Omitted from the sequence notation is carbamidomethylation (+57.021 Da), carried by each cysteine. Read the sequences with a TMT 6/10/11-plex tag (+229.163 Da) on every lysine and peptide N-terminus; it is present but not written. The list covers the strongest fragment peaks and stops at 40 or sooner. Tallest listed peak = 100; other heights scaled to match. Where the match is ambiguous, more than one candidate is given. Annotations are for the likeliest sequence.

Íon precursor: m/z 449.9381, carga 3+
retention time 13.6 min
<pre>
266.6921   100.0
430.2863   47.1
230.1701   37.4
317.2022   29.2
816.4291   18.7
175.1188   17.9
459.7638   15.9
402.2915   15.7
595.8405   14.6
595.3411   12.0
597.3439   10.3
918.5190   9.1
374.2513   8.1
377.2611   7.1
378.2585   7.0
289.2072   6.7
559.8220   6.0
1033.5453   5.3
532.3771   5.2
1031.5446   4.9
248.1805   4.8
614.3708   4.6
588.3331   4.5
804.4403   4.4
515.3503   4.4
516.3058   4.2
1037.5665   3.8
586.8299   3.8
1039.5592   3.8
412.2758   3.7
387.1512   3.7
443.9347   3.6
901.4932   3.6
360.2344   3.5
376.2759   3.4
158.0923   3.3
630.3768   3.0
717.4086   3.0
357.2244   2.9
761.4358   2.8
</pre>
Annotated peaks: 175.1188 -> y(1)+, 532.3771 -> y(2)+, 266.6921 -> y(2)++, 918.5190 -> y(6)+, 459.7638 -> y(6)++, 516.3058 -> y(7)++, 317.2022 -> b(1)+, 430.2863 -> b(2)+, 614.3708 -> b(4)+, 816.4291 -> b(6)+, 158.0923 -> y(1)-NH3+, 515.3503 -> y(2)-NH3+, 630.3768 -> y(3)-NH3+, 717.4086 -> y(4)-NH3+, 804.4403 -> y(5)-NH3+, 901.4932 -> y(6)-NH3+, 412.2758 -> b(2)-H2O+, 289.2072 -> a(1)+, 402.2915 -> a(2)+, 443.9347 -> p-H2O+++, 387.1512 -> int PSSD, 230.1701 -> cleaved tag
Putative IDs: {"SLPSSDKR": "99%"}
PTMs: only the fixed ones
Molecular formula: C52[13C]8H104N14[15N]2O18
Explained intensity: 76%
Bonds covered: 5 of 7
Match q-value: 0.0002
Neutral mass: 1346.792 Da

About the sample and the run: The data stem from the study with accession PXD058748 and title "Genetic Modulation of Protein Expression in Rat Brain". The sample under study is from Rattus norvegicus. Conditions of this sample: material: whole brain. Protease used: trypsin. For these measurements the instrument was Orbitrap Fusion and fragmentation was done by HCD.